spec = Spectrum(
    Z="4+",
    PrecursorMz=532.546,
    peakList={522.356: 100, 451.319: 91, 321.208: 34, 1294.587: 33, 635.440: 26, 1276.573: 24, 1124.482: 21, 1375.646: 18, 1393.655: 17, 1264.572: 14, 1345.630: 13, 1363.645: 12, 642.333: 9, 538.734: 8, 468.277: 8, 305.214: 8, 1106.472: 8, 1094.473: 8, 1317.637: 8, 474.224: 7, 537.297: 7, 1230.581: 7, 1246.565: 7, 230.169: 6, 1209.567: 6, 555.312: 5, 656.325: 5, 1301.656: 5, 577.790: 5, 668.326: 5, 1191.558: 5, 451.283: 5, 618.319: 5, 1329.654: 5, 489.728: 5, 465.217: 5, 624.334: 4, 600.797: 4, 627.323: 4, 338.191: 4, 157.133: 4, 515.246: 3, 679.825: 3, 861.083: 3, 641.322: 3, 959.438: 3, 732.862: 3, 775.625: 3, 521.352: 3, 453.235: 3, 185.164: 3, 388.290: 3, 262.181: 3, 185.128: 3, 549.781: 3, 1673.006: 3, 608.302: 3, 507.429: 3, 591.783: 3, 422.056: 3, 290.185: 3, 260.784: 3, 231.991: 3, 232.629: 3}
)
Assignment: (tmtpro)-YSSPVDM(ox)LGVVLAK(tmtpro) with an aluminium ion in place of three protons (+23.958 Da); the site is not settled
Probability correct: 85%
Also possible: (tmtpro)-YSSP(ox)VDMLGVVLAK(tmtpro), carrying an aluminium ion in place of three protons (+23.958 Da) at an undetermined site 5%
Protein match: Nebulin (Neb, A0A571BF58)
Taxon: Mus musculus
Explained peaks under the best match:
157.133: LA-CO internal
185.128: LA internal
305.214: tag ion
451.319: y(1)
468.277: b(1)
522.356: y(2)
537.297: b(2)-H2O
555.312: b(2)
624.334: b(3)-H2O
635.440: y(3)
959.438: b(6)-H2O
1106.472: b(7)-H2O
1124.482: b(7)
1230.581: b(9)-CH4SO
1276.573: b(9)-H2O
1294.587: b(9)
1329.654: b(10)-CH4SO
1375.646: b(10)-H2O
1393.655: b(10)

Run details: Taxonomy: Mus musculus. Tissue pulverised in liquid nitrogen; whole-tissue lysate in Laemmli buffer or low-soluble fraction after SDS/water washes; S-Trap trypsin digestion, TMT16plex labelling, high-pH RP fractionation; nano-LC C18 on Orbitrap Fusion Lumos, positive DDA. Recorded for this sample: strain: C57BL/6J; genotype: wild type; mixed in run: ages 6, 15, 24 and 30 months. The digestion used trypsin. Measurements were performed with Orbitrap Fusion Lumos as the instrument.